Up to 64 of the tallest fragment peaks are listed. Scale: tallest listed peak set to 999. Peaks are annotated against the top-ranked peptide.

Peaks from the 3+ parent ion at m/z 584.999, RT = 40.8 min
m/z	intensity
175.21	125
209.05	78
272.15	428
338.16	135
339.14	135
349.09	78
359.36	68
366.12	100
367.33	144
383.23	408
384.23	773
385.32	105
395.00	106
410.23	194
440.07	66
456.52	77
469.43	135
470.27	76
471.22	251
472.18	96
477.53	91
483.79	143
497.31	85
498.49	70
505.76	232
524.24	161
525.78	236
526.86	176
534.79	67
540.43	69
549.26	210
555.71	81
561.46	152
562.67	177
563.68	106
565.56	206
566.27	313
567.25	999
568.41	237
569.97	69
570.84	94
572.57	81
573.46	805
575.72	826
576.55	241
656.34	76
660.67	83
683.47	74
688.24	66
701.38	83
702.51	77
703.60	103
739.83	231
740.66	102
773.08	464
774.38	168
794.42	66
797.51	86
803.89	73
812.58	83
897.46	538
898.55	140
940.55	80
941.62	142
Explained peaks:
b2 209.05
y10+++ 383.23
y8++ 469.43
b9++ 477.53
y9++ 525.78
y15+++ 561.46
b11-H2O++ 567.25
y6-H2O 683.47
y12++ 688.24
y6 701.38
b14++ 739.83
y14++ 773.08
b15++ 803.89
Best candidate: AHGLINPIHVVPDDKK, 0.99
Modified residues: none
Chemical formula: C79H129N23O22
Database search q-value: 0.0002
From protein: ParB-like N-terminal domain-containing protein (BAE27_02315, A0A1E7YQ82)
Residues: 75-90
Taxon: Acidithiobacillus caldus
Stretches of unproven order: G3-L4, I5-N6, V11-D14

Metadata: The sample analysed here came from Acidithiobacillus caldus. Reference proteome of the acidophilic sulfur-oxidising bacterium Acidithiobacillus caldus grown axenically in continuous culture, part of a biomining project studying planktonic and biofilm cells of single and mixed acidophile cultures on chalcopyrite. Acetone-precipitated proteins dissolved in urea/thiourea, reduced with DTT, alkylated with iodoacetamide, digested with LysC then trypsin, desalted on STAGE tips; nano-LC with a 180 min gradient, Orbitrap MS/MS, positive mode, data-dependent acquisition. The sample: strain: DSM 8584; genome: GCF_000175575.2; setting: axenic continuous culture, 38 °C; medium: Mackintosh basal salt medium with 5 mM potassium tetrathionate, pH 2.0. Protein cleavage by trypsin. Mass spectrometer LTQ Orbitrap Elite, fragmentation CID. Fragment masses are of low resolution, good to about 0.5 m/z.